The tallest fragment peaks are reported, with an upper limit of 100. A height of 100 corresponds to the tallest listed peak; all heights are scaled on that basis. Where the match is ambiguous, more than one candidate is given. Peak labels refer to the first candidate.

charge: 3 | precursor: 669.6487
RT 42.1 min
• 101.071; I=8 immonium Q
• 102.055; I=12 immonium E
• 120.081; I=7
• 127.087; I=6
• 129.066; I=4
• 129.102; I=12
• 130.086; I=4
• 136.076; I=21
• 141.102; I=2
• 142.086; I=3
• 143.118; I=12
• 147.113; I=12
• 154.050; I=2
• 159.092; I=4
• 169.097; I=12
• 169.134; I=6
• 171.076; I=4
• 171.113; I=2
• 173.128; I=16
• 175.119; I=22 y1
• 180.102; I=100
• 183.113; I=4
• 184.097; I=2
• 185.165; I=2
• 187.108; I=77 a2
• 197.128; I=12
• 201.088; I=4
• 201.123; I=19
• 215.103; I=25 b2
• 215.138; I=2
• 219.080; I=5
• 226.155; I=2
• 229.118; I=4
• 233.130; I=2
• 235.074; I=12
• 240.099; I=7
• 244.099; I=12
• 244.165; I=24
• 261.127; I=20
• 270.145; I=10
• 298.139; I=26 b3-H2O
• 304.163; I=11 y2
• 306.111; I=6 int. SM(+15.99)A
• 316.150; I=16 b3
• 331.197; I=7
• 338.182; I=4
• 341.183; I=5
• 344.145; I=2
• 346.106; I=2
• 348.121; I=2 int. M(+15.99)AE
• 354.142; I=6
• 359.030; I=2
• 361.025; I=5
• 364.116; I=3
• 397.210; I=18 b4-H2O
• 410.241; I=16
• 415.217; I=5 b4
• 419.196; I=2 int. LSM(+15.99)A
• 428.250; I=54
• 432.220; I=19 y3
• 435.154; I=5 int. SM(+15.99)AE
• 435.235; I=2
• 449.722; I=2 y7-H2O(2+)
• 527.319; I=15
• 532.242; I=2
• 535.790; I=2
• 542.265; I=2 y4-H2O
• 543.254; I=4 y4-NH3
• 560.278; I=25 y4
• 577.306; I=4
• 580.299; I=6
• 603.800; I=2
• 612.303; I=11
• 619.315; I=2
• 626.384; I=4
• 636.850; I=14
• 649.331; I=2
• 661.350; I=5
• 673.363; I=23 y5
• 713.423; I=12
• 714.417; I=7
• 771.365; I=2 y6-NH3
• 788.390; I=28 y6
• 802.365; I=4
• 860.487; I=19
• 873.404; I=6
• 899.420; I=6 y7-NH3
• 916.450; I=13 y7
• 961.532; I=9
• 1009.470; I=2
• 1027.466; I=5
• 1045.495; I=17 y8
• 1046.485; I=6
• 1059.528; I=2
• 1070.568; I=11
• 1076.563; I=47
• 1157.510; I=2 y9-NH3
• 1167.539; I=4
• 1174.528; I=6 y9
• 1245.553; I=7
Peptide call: DVTVLSM(+15.99)AEEQDLQQER
Match confidence: 99%
Precursor mass error: -1.0 ppm; Cleavages seen: 12 of 16; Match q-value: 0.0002; Order not fixed by the main ion series: D1-V2, L5-A8
Probably mixed in: IM(+15.99)NTFSVVPSPK, 2+, precursor 668.35. Ions: y1 147.113, y2 244.165, b2 261.127, y3 331.197, y4 428.250, y5 527.319, y6 626.384, y7 713.423, y8 860.487, y9 961.532

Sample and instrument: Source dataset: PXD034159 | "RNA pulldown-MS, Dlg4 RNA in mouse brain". organism=Mus musculus. The sample: material: brain lysate; extract: RNA pulldown eluate (biotin elution). Peptides were generated by digestion with trypsin. The instrument used was Q Exactive HF.